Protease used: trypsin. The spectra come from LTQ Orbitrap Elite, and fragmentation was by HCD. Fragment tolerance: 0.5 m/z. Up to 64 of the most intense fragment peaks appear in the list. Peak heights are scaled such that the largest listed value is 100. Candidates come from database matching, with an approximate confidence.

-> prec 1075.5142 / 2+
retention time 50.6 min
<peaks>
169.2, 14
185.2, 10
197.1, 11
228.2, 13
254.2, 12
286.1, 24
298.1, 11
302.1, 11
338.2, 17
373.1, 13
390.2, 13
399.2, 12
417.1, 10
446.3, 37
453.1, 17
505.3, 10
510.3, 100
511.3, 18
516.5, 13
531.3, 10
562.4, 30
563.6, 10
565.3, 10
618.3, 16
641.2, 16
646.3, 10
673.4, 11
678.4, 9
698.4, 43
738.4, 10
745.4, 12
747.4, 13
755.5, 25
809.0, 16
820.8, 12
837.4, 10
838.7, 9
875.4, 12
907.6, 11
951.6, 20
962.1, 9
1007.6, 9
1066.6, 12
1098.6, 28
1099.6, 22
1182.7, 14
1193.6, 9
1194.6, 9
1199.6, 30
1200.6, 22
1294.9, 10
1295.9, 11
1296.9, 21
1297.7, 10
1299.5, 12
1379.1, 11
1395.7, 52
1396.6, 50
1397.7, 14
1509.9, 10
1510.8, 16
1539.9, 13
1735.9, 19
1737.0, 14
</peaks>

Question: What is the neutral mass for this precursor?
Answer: First m/z − 1.00728, then × 2: 2149.014 Da.

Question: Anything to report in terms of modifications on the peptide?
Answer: Yes. Reportable: cyclisation to pyroglutamate on the N-terminus.

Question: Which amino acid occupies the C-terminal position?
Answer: Lysine (K).

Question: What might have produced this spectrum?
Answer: (pyro)-QILDGMNPVTFNFKGDNEK
Match probability: 0.99
Also possible: n/a

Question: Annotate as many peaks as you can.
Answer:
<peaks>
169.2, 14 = ?
185.2, 10 = ?
197.1, 11 = a2
228.2, 13 = ?
254.2, 12 = ?
286.1, 24 = ?
298.1, 11 = ?
302.1, 11 = ?
338.2, 17 = b3
373.1, 13 = y3-17
390.2, 13 = y3
399.2, 12 = ?
417.1, 10 = ?
446.3, 37 = ?
453.1, 17 = b4
505.3, 10 = y4
510.3, 100 = b5
511.3, 18 = b5 isotope
516.5, 13 = ?
531.3, 10 = ?
562.4, 30 = y5
563.6, 10 = ?
565.3, 10 = ?
618.3, 16 = ?
641.2, 16 = b6
646.3, 10 = ?
673.4, 11 = y6-17
678.4, 9 = ?
698.4, 43 = y12^2
738.4, 10 = b7-17
745.4, 12 = ?
747.4, 13 = ?
755.5, 25 = b7 or y13^2
809.0, 16 = ?
820.8, 12 = ?
837.4, 10 = y7
838.7, 9 = ?
875.4, 12 = ?
907.6, 11 = ?
951.6, 20 = y8 or b9
962.1, 9 = ?
1007.6, 9 = ?
1066.6, 12 = precursor-18^2
1098.6, 28 = y9
1099.6, 22 = y9 isotope
1182.7, 14 = b11-17 or y10-17
1193.6, 9 = ?
1194.6, 9 = ?
1199.6, 30 = y10
1200.6, 22 = y10 isotope
1294.9, 10 = ?
1295.9, 11 = ?
1296.9, 21 = ?
1297.7, 10 = ?
1299.5, 12 = ?
1379.1, 11 = ?
1395.7, 52 = y12
1396.6, 50 = y12 isotope
1397.7, 14 = ?
1509.9, 10 = y13
1510.8, 16 = ?
1539.9, 13 = ?
1735.9, 19 = ?
1737.0, 14 = ?
</peaks>